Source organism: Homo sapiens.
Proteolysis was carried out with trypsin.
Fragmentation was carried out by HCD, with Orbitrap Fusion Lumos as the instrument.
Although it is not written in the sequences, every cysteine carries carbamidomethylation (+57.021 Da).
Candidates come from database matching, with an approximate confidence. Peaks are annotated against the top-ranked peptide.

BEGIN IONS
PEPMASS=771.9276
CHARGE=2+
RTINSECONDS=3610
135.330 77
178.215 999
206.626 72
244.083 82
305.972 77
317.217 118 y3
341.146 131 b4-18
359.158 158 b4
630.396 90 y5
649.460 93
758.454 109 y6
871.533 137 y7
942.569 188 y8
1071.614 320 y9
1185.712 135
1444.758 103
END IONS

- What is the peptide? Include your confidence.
  1. AADTIEALQK(gg)AGIK: secure

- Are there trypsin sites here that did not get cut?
  No missed sites.

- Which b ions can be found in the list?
  b4.

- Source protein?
  Phospholipid-transporting ATPase IH (ATP11A, P98196), residues 669 to 682.

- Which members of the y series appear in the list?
  y3, y5, y6, y7, y8 and y9.